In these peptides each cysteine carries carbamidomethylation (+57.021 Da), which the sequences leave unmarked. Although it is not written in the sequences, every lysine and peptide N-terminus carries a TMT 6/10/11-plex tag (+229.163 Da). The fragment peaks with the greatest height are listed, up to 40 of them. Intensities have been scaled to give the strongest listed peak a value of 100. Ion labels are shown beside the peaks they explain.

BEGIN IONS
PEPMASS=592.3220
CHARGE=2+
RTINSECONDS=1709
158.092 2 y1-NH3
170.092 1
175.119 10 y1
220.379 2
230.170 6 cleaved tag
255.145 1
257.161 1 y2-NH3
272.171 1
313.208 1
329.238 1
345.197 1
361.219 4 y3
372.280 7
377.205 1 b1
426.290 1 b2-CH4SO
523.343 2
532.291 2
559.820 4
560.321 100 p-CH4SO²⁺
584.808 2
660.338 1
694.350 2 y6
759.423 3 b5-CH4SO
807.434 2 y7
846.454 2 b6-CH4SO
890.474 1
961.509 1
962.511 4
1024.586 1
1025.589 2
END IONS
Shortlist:
#1 M(+15.99)IFGESVR - good, 90%
Elemental formula: C49[13C]4H87N12[15N]O15S | Calculated monoisotopic mass: 1182.6270 Da | Precursor mass error: +2.1 ppm | Cleavages seen: 4 of 7 | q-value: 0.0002 | From protein: Molybdate ABC transporter substrate-binding protein (modA, A0A6P1ZHP4) | Residues: 167-174 | Taxon: Oceanidesulfovibrio marinus | Precursor neutral mass: 1182.629 Da | Order not shown by the fragments: F3-E5, S6-V7

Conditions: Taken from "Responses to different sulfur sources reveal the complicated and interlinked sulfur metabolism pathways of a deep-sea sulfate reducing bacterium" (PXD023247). Sample from Oceanidesulfovibrio marinus. Experimental condition: run type: fraction series; strain: CS1; material: cells. Peptides were produced with trypsin as the protease. The mass spectrometer used was Q Exactive Plus, with HCD as the fragmentation method.